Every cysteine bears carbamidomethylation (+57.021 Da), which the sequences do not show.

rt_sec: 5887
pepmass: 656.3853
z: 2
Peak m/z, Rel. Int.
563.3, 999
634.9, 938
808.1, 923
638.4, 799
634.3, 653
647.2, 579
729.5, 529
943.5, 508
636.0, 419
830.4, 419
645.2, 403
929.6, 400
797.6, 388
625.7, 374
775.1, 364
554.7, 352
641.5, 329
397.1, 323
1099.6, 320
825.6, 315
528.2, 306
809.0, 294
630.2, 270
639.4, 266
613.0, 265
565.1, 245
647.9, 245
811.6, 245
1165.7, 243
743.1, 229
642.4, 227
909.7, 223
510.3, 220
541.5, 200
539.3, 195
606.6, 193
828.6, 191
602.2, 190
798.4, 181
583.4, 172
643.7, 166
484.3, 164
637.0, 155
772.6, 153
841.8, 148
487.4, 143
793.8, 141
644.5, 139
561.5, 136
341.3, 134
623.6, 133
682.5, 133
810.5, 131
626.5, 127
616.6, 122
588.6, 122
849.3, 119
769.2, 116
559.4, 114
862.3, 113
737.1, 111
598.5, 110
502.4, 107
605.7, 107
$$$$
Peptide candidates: {"ADPVTVVQK[Carbamyl]ALK": "85%", "something unlisted": "15%"}
Modifications: carbamylation on K9
Monoisotopic mass: 1310.7558 Da
Precursor mass error: +0.2 ppm
Intensity explained: 23%
Measured neutral mass: 1310.756 Da
Stretches of unproven order: A1-D2, P3-V4, K9-L11
Peak assignments:
y(10)^2+ 563.3
p-18^2+ 647.2
y(6) 729.5
y(8) 929.6
y(5) 630.2
y(7)-17 811.6
b(11) 1165.7
y(7) 828.6
b(6) or b(11)^2+ 583.4
b(5) 484.3
b(7) 682.5
b(8) 810.5
y(4) 502.4

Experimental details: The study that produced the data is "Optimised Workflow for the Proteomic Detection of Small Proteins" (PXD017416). The sample was prepared from Bacillus subtilis subsp. subtilis str. 168. Conditions of this sample: strain: 168 trp+; material: cells; extract: Lys-C digest; method: LTQ Orbitrap Elite, CID. Method used for fragmentation: CID. MS2 resolution: low (0.5 m/z tolerance).